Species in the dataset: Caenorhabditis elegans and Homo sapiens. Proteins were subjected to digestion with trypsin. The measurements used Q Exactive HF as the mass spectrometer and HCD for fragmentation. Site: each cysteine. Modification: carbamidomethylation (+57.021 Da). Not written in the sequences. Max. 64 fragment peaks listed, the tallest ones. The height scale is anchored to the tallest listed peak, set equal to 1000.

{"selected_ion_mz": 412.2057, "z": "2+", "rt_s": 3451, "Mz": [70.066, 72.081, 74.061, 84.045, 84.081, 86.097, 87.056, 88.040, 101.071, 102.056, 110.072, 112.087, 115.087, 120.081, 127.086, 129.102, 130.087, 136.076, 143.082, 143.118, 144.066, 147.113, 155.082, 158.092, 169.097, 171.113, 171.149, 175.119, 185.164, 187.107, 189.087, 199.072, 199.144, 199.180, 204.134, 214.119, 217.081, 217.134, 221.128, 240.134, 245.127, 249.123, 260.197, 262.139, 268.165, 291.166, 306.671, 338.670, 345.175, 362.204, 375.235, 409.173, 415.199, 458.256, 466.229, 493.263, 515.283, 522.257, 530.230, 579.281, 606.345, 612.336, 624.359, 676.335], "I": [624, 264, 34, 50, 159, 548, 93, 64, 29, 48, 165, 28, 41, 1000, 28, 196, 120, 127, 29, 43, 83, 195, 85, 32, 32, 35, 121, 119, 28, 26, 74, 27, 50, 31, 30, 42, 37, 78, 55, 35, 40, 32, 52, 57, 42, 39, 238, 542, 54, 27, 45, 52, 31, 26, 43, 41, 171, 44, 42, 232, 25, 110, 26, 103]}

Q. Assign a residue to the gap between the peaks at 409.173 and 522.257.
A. Delta = 113.084; match: leucine or isoleucine (L/I) (residue mass 113.084).

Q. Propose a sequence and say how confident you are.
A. FPGLM(+15.99)DK (very strong, 99%)

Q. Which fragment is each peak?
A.
70.07 → immonium P
84.08 → immonium K-NH3
86.10 → immonium L/I
88.04 → immonium D
120.08 → immonium F
127.09 → internal PG-CO
129.10 → y1-H2O
130.09 → y1-NH3
143.12 → internal GL-CO
147.11 → y1
155.08 → internal PG
171.11 → internal GL
217.13 → a2
245.13 → b2
262.14 → y2
268.17 → internal PGL
306.67 → y6-CH4SO++
338.67 → y6++
345.18 → y3-CH4SO
409.17 → y3
415.20 → internal PGLM(+15.99)
515.28 → y5-CH4SO
522.26 → y4
530.23 → internal PGLM(+15.99)D
579.28 → y5
612.34 → y6-CH4SO
676.34 → y6

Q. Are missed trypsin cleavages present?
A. Zero.

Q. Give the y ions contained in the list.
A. y1, y2, y3, y4, y5 and y6.

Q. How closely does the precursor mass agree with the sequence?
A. The calculated m/z is 412.2046, so the error is +2.8 ppm.